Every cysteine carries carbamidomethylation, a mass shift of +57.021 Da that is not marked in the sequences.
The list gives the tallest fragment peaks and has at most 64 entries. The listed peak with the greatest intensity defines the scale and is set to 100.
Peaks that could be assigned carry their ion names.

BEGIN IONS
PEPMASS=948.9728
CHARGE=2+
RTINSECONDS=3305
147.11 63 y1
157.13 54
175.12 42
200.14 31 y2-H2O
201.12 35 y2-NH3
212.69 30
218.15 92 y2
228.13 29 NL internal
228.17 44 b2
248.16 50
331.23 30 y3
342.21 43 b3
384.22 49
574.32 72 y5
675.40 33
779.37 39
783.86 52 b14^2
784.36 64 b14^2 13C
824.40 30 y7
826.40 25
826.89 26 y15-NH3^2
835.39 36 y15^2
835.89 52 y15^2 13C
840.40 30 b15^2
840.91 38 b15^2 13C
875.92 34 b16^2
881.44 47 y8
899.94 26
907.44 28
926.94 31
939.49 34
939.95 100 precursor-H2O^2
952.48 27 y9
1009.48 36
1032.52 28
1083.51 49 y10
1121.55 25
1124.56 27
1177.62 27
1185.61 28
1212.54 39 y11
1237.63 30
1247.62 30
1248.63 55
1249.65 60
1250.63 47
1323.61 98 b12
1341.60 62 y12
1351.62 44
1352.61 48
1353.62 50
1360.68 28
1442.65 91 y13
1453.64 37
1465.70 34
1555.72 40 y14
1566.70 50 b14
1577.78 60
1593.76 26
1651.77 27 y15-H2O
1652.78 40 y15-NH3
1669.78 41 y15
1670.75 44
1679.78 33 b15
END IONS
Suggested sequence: VKNLTEEMAGLDENIAK with a sodium ion in place of a proton (+21.982 Da); the site is not settled
Probability: 90%
Not ruled out: nothing close
Neutral mass: 1895.931 Da

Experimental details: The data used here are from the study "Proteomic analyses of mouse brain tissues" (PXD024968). The sample analysed here came from Mus musculus. Digestion protease: trypsin. Recorded with HCD fragmentation (instrument: Q Exactive HF).